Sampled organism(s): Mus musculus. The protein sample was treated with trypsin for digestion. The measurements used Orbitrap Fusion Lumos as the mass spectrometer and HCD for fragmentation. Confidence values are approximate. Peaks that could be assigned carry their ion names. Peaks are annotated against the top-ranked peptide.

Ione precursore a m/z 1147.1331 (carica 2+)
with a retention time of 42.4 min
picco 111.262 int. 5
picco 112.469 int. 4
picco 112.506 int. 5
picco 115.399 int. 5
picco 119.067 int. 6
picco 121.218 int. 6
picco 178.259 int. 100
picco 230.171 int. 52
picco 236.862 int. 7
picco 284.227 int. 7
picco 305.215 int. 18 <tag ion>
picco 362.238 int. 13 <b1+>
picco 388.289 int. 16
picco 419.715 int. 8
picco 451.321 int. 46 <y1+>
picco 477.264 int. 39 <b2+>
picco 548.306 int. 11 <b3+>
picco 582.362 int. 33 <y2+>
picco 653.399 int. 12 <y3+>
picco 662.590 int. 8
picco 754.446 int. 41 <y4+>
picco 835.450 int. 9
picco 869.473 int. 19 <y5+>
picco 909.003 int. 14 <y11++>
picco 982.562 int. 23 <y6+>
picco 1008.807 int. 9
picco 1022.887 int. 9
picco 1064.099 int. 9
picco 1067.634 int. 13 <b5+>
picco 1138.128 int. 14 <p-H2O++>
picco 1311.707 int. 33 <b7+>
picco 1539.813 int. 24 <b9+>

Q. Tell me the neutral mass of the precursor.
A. Mass (neutral) 2292.252 Da, computed as (m/z − 1.00728) × 2.

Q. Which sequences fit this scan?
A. (tmtpro)-GDASK(tmtpro)EDIDTAMK(tmtpro) 0.99

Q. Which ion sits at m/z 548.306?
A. Assignment for m/z 548.306: b3+, i.e. the first 3 residues (GDA), charge 1+.

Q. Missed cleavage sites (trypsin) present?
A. No cut occurred after K5, so the count is 1.

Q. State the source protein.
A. Hydroxyacyl-coenzyme A dehydrogenase, mitochondrial (Hadh, Q61425), residues 237 to 249.

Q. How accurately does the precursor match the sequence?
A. By calculation the m/z is 1147.1299, which means an error of +2.8 ppm.